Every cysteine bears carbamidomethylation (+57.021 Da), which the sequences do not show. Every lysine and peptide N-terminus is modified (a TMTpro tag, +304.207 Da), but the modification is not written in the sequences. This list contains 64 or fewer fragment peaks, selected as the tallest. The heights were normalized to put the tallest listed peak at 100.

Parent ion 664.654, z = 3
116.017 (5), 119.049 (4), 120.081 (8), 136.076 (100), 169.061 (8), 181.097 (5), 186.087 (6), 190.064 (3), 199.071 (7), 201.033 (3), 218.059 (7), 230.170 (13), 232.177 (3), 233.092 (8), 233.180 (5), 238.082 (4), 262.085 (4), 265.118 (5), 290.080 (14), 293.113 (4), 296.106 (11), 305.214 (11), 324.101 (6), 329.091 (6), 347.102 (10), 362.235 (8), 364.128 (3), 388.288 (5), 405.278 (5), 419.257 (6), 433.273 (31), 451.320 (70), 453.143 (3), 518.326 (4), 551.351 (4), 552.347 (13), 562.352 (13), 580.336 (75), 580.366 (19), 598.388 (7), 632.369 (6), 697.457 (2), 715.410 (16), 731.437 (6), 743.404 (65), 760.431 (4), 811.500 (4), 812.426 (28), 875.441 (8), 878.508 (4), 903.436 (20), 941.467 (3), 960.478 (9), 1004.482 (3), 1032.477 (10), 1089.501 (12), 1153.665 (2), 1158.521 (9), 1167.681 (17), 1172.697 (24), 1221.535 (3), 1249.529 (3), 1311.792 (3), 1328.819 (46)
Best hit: GAFYCEGCYEK 0.99
Modified residues: only the fixed ones
Elemental formula: C76[13C]14H132N16[15N]4O26S2
Theoretical neutral mass: 1990.9414 Da
Explained intensity: 69%
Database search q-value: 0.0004
Protein: PDZ and LIM domain protein 5-like (LOC103062788, A0A9F2WB60)
Location: 390-400
Residues the ladder does not order: none
What each peak is:
- 120.081: F immonium
- 136.076: Y immonium
- 190.064: int(GC-CO)
- 218.059: int(GC)
- 262.085: int(CE-CO)
- 265.118: int(YE-CO)
- 290.080: int(CE)
- 293.113: int(YE)
- 296.106: int(YC-CO)
- 305.214: whole tag
- 324.101: int(YC)
- 329.091: int(CEG-H2O)
- 347.102: int(CEG)
- 362.235: b1
- 405.278: a2
- 433.273: b2
- 451.320: y1
- 453.143: int(YCE)
- 552.347: a3
- 562.352: y2-H2O
- 580.336: b3
- 580.366: y2
- 715.410: a4
- 743.404: b4
- 875.441: a5
- 903.436: b5
- 960.478: y5
- 1004.482: a6
- 1032.477: b6
- 1089.501: b7
- 1221.535: a8
- 1249.529: b8

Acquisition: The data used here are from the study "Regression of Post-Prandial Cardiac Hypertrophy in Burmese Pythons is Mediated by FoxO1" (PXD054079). Taxon: Python bivittatus. Conditions of this sample: material: heart ventricle tissue; mixed: pooled feeding timepoints (TMT multiplex). Protein cleavage by trypsin. Spectra from Q Exactive HF-X. These are deconvoluted peaks, so an ion of higher charge, the precursor included, can appear at its 1+ m/z.